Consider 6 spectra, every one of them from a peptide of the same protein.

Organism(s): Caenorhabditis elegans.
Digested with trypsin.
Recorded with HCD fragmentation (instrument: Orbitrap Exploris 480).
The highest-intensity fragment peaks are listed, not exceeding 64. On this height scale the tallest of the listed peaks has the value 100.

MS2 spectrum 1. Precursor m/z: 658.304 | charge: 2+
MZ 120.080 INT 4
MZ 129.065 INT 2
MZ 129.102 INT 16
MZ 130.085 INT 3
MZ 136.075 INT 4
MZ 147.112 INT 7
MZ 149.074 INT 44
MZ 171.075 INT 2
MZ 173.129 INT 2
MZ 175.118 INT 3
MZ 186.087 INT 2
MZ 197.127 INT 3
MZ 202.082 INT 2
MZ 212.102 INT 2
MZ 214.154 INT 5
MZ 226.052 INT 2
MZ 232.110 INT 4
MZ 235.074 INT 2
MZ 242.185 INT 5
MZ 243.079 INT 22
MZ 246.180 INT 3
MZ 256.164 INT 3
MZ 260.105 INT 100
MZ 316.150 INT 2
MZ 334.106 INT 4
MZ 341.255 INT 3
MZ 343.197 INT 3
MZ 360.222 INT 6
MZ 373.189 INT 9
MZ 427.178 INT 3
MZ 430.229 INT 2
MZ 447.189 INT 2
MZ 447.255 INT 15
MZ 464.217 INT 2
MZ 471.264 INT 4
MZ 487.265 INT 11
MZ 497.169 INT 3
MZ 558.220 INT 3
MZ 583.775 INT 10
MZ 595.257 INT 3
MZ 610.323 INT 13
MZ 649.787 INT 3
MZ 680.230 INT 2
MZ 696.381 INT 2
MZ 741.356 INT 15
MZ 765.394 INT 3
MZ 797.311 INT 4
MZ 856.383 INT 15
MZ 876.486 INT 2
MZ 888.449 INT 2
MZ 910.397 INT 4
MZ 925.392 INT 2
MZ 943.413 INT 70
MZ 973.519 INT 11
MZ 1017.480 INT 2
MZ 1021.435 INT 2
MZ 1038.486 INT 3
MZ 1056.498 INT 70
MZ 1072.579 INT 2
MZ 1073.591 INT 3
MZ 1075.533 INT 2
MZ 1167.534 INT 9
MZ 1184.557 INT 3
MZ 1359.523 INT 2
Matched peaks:
147.112: y(1)
246.180: y(2)
360.222: y(3)
447.255: y(4)
610.323: y(5)
741.356: y(6)
856.383: y(7)
943.413: y(8)
1056.498: y(9)
1184.557: y(10)
260.105: b(2)
373.189: b(3)
129.102: y(1)-18
130.085: y(1)-17
343.197: y(3)-17
430.229: y(4)-17
1038.486: y(9)-18
1167.534: y(10)-17
583.775: y(10)-18(2+)
243.079: b(2)-17
558.220: b(5)-17
232.110: a(2)
649.787: prec-17(2+)
202.082: SN internal
316.150: ISD internal
334.106: SDM internal
447.189: ISDM internal
497.169: SDMY internal
136.075: imm. Y
Peptide candidates:
- MQISDMYSNVK (0.99)

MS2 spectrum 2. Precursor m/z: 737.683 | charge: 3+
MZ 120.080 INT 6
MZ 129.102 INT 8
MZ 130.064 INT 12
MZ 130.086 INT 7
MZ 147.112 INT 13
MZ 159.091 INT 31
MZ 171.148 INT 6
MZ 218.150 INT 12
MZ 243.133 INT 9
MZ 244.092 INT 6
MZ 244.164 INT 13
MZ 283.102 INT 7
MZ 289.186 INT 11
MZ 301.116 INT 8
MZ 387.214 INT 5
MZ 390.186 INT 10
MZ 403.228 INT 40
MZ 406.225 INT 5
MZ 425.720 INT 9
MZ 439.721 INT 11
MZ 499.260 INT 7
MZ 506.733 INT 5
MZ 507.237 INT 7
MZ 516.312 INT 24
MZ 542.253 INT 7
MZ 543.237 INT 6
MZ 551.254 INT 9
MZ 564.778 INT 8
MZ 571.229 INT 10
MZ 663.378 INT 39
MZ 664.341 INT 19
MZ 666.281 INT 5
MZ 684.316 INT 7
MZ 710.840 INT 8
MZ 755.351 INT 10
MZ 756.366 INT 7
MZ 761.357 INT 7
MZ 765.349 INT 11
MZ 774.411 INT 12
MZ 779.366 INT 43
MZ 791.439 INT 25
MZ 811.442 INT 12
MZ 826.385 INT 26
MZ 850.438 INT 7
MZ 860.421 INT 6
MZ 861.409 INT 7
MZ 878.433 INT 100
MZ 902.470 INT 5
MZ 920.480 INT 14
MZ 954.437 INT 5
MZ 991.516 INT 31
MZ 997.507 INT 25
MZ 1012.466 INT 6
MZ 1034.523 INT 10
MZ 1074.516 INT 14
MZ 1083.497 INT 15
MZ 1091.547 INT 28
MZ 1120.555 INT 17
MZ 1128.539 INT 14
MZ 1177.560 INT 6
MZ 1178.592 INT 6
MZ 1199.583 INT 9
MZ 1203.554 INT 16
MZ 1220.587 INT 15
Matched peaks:
147.112: y(1)
244.164: y(2)
811.442: y(7)
406.225: y(7)(2+)
997.507: y(9)
499.260: y(9)(2+)
1128.539: y(10)
564.778: y(10)(2+)
1199.583: y(11)
571.229: b(5)
684.316: b(6)
755.351: b(7)
826.385: b(8)
1012.466: b(9)
506.733: b(9)(2+)
1083.497: b(10)
542.253: b(10)(2+)
129.102: y(1)-18
130.086: y(1)-17
244.092: GEG internal
159.091: imm. W
Peptide candidates:
- SC[+57.0215]SHVIAAWAMGEGPIHYPK (0.90)

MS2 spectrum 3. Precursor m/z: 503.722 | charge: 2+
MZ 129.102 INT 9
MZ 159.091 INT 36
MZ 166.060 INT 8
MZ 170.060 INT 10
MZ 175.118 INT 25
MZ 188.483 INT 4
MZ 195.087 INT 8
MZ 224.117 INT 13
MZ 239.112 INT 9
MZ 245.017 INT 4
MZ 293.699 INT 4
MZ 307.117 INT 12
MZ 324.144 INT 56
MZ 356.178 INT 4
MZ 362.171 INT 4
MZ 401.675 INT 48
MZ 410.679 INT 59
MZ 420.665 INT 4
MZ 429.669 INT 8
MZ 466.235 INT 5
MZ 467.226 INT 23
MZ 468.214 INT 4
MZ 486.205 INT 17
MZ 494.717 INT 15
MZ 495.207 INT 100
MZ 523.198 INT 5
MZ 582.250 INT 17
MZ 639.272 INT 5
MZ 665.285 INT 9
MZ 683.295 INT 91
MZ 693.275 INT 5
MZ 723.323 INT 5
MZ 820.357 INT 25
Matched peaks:
175.118: y(1)
467.226: y(3)
582.250: y(4)
683.295: y(5)
820.357: y(6)
410.679: y(6)(2+)
324.144: b(2)
665.285: y(5)-18
401.675: y(6)-18(2+)
494.717: prec-18(2+)
495.207: prec-17(2+)
239.112: HT internal
159.091: imm. W
Peptide candidates:
- WHTDYER (0.99)

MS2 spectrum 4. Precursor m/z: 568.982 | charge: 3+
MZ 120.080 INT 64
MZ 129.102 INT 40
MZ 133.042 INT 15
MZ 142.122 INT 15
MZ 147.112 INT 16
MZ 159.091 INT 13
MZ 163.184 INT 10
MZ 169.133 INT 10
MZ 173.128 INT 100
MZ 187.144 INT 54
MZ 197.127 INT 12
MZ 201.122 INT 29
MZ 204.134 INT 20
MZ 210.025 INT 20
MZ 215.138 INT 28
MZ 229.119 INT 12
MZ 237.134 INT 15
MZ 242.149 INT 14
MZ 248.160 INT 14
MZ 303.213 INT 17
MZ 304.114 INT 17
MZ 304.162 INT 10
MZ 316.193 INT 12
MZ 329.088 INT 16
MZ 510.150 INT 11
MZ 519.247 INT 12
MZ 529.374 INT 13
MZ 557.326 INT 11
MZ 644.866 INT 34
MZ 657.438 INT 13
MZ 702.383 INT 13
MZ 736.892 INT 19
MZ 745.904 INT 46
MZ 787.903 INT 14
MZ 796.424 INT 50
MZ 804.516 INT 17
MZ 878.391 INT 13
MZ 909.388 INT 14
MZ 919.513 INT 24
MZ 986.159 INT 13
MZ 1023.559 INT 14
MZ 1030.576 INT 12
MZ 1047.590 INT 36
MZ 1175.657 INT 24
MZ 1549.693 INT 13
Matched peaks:
147.112: y(1)
303.213: y(2)
529.374: y(4)
657.438: y(5)
804.516: y(6)
1047.590: y(8)
1175.657: y(9)
644.866: y(10)(2+)
702.383: y(11)(2+)
745.904: y(12)(2+)
796.424: y(13)(2+)
215.138: b(2)
129.102: y(1)-18
1030.576: y(8)-17
736.892: y(12)-18(2+)
787.903: y(13)-17(2+)
197.127: b(2)-18
187.144: a(2)
201.122: DL-28 internal
229.119: DL internal
242.149: LQ internal
304.114: TSD internal
120.080: imm. F
Peptide candidates:
- ITSDLQQDFQLLRK (0.99)

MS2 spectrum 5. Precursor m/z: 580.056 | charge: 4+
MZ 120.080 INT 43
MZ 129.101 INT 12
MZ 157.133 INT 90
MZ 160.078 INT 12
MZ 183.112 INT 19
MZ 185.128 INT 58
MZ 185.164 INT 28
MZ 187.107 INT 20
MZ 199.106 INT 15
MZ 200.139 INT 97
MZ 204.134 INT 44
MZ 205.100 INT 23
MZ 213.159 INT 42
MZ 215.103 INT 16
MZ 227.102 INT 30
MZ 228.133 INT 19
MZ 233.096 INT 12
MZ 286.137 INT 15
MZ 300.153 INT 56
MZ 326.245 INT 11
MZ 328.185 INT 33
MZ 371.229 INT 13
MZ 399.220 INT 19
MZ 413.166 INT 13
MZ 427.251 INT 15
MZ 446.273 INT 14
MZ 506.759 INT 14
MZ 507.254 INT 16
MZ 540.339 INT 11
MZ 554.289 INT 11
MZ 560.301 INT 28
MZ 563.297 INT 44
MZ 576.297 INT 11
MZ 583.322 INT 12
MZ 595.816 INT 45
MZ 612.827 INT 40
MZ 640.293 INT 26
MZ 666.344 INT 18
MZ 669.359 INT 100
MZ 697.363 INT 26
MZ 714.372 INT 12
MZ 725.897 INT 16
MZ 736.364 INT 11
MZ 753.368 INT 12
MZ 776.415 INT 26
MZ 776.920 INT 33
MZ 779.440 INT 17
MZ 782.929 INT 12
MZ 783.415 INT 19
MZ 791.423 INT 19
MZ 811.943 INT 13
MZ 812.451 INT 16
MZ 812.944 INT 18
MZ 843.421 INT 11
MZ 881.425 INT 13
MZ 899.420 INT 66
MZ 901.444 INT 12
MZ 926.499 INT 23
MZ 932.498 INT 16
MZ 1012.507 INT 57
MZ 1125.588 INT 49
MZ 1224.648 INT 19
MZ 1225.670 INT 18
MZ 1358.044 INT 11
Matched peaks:
446.273: y(4)
583.322: y(5)
791.423: y(7)
560.301: y(10)(2+)
595.816: y(11)(2+)
669.359: y(12)(2+)
725.897: y(13)(2+)
782.929: y(14)(2+)
932.498: y(17)(2+)
697.363: y(19)(3+)
228.133: b(2)
640.293: b(6)
753.368: b(7)
736.364: b(7)-17
200.139: a(2)
300.153: EGI internal
413.166: PEEG internal
120.080: imm. F
Peptide candidates:
- NLPEEGINIFASQLHAHLTGR (0.99)

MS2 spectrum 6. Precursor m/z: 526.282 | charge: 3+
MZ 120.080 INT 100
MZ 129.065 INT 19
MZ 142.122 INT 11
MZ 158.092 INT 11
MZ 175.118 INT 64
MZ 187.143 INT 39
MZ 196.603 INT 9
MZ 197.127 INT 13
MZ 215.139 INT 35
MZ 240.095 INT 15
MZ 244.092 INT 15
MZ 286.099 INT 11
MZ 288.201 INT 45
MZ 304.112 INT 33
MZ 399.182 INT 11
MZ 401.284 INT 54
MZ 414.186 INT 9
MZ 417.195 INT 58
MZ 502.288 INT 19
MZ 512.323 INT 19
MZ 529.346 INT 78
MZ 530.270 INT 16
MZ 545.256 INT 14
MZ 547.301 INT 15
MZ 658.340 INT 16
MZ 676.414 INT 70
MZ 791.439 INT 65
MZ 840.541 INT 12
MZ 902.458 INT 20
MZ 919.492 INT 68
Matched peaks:
175.118: y(1)
288.201: y(2)
401.284: y(3)
529.346: y(4)
676.414: y(5)
791.439: y(6)
919.492: y(7)
215.139: b(2)
417.195: b(4)
658.340: b(6)
158.092: y(1)-17
512.323: y(4)-17
902.458: y(7)-17
197.127: b(2)-18
399.182: b(4)-18
187.143: a(2)
244.092: QD internal
304.112: TSD internal
120.080: imm. F
Peptide candidates:
- ITSDLQQDFQLLR (0.99)

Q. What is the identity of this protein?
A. Tyramine beta-hydroxylase (tbh-1, Q9XTQ6).

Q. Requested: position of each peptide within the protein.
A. WHTDYER (109-115), ITSDLQQDFQLLR (168-180), ITSDLQQDFQLLRK (168-181), SCSHVIAAWAMGEGPIHYPK (341-360), NLPEEGINIFASQLHAHLTGR (444-464), MQISDMYSNVK (573-583).

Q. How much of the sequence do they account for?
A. Covered: 73 of 657 residues = 11%.